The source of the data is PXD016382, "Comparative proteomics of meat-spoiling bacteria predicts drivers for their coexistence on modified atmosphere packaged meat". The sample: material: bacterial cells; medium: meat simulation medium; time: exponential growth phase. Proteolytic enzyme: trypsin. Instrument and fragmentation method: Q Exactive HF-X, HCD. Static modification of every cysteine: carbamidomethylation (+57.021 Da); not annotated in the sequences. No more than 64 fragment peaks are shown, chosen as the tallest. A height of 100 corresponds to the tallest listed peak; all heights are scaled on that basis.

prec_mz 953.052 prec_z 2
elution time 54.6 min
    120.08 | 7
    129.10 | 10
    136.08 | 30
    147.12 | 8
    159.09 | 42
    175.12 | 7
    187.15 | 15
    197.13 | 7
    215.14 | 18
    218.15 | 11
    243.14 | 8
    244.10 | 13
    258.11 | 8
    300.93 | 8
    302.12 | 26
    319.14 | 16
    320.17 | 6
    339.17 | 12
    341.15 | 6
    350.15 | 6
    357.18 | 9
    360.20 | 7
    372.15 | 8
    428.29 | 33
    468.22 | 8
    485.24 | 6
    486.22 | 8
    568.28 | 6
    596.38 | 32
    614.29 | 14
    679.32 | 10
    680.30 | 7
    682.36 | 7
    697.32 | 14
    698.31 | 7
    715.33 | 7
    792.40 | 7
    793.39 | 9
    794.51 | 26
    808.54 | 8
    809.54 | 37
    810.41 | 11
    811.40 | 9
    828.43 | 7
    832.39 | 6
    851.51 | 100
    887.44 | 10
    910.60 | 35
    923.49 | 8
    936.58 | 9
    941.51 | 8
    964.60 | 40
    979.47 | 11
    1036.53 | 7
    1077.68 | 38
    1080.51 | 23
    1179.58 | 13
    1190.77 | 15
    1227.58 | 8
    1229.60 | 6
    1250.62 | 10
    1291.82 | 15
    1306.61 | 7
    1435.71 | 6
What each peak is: 129.10 [y1-H2O]; 147.12 [y1]; 215.14 [a2]; 218.15 [y2]; 243.14 [b2]; 244.10 [internal NE]; 258.11 [internal EQ]; 339.17 [b3-H2O]; 357.18 [b3]; 372.15 [internal NEQ]; 428.29 [y4]; 468.22 [b4-H2O]; 485.24 [internal LNEQ]; 486.22 [b4]; 596.38 [y6]; 614.29 [b5]; 697.32 [b6-H2O]; 698.31 [b6-NH3]; 715.33 [b6]; 810.41 [b7-H2O]; 811.40 [b7-NH3]; 828.43 [b7]; 851.51 [y9]; 923.49 [b8-H2O]; 941.51 [b8]; 964.60 [y10]; 1077.68 [y11]; 1190.77 [y12]; 1291.82 [y13]
Call: ELNEQTILLGPTPAPIAK
P(correct): 0.99
Modified residues: none; Chemical formula: C86H145N21O27; Calculated monoisotopic mass: 1904.0619 Da; Explained intensity: 52%; From protein: Replication restart protein PriA (priA, A0A1D2LDI7); Protein positions: 735-752; Taxon: Brochothrix thermosphacta; Neutral mass: 1904.089 Da